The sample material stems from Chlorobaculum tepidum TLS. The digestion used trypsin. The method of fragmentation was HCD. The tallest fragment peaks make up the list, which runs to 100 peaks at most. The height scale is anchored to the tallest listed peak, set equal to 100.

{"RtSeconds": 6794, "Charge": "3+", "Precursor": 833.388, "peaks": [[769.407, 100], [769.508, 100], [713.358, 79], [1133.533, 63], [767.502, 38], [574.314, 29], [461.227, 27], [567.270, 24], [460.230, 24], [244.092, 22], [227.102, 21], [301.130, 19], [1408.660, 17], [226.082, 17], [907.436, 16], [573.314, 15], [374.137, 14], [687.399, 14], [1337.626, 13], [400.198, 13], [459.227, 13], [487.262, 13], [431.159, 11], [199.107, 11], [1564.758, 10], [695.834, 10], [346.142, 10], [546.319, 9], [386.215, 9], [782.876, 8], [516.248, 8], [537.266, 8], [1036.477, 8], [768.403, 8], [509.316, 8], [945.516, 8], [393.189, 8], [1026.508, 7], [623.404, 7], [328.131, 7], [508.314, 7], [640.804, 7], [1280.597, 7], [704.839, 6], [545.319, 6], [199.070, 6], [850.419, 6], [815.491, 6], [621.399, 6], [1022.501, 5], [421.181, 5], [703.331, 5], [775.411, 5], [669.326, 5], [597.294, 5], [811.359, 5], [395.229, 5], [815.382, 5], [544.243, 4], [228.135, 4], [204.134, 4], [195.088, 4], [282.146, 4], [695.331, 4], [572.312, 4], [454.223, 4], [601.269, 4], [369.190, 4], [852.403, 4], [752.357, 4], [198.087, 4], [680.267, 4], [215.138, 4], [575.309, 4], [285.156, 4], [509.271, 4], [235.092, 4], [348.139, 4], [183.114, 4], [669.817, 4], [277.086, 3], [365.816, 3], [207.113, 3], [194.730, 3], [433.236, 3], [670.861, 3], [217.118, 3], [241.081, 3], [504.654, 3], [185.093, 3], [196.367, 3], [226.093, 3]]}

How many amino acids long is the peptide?
Peptide length = 23 residues.

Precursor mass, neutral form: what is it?
2497.142 Da, from (m/z − 1.00728) × 3.

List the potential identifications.
ENFPEM(ox)GIGVAGFPEGHPETPNR (0.99)

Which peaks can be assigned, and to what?
- 226.082: b2-H2O+
- 228.135: internal-GIG
- 244.092: b2+
- 285.156: internal-GVAG
- 369.190: y3-NH3+
- 374.137: b3-NH3+
- 386.215: y3+
- 421.181: internal-PEGH
- 431.159: internal-PEM(ox)G
- 454.223: y8++
- 487.262: y4+
- 544.243: internal-PEM(ox)GI
- 567.270: y10++
- 601.269: internal-PEM(ox)GIG
- 640.804: y11++
- 695.834: y13-H2O++
- 703.331: y20+++
- 704.839: y13++
- 713.358: y6+
- 752.357: y21+++
- 782.876: y15++
- 850.419: y7+
- 907.436: y8+
- 1036.477: y9+
- 1133.533: y10+
- 1280.597: y11+
- 1337.626: y12+
- 1408.660: y13+
- 1564.758: y15+